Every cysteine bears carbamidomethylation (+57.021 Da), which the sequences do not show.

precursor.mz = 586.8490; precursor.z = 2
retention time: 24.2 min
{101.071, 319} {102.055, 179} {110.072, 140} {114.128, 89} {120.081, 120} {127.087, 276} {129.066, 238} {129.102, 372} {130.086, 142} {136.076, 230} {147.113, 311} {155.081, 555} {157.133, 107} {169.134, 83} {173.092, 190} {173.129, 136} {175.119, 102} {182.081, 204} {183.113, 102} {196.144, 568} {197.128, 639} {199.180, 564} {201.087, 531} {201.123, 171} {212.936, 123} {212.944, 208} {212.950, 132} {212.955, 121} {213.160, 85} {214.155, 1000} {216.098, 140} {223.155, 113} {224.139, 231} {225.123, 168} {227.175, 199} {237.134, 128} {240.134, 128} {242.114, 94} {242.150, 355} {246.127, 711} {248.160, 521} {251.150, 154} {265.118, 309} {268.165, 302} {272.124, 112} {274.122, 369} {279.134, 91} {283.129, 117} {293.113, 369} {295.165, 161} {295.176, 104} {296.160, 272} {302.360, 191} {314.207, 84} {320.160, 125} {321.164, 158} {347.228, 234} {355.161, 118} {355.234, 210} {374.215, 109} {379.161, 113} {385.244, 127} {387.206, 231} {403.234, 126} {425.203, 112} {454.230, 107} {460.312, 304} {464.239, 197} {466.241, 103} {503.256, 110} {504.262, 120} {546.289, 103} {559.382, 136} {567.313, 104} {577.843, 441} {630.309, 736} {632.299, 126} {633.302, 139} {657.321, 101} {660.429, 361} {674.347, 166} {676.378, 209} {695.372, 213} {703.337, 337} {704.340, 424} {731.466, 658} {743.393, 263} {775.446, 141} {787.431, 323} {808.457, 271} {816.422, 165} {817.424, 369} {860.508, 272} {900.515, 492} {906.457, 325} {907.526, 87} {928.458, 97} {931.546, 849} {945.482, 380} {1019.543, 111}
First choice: QIAEATVLVTK, high
Monoisotopic mass: 1171.6812 Da | Precursor error: +1.9 ppm | Explained intensity: 34% | Backbone bonds with an ion: 9 of 10 | Residues whose order the peaks leave open: Q1-I2
Labelled peaks: a1 at 101.071; imm E at 102.055; y1-H2O at 129.102; y1-NH3 at 130.086; y1 at 147.113; a2 at 214.155; b2-H2O at 224.139; b2-NH3 at 225.123; b2 at 242.150; y2 at 248.160; int. AEA at 272.124; b3-H2O at 295.176; b3-NH3 at 296.160; int. TVL at 314.207; y3 at 347.228; int. ATVL at 385.244; b4-NH3 at 425.203; y4 at 460.312; y5 at 559.382; precursor-H2O 2+ at 577.843; y6 at 660.429; b7-H2O at 695.372; y7 at 731.466; b8-H2O at 808.457; y8 at 860.508; b9-H2O at 907.526; y9 at 931.546

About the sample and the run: The sample was taken from Legionella pneumophila. Protein cleavage by trypsin. The peptide ions were fragmented by HCD; the mass spectrometer was Q Exactive.